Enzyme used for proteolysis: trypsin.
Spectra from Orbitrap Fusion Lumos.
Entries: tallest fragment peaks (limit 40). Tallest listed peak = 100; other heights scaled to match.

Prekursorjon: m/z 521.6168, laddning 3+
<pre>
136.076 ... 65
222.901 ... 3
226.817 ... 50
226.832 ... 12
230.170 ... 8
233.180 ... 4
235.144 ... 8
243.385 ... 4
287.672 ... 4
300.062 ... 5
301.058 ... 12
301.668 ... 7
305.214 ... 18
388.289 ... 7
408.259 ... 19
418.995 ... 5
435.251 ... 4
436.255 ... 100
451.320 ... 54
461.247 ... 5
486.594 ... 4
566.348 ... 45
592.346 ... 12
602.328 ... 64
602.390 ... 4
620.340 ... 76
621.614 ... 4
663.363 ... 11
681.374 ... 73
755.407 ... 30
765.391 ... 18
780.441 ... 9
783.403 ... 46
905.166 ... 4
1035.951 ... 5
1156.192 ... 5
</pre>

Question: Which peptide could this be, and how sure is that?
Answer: {"(tmtpro)-MPSYVDDK(tmtpro)": "almost certain"}

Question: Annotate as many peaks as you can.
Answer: 451.320 = y1 | 566.348 = y2 | 681.374 = y3 | 780.441 = y4 | 436.255 = b1 | 620.340 = b3 | 783.403 = b4 | 663.363 = y3-H2O | 602.328 = b3-H2O | 765.391 = b4-H2O | 408.259 = a1 | 592.346 = a3 | 755.407 = a4 | 136.076 = Imm-Y | 305.214 = cleaved tag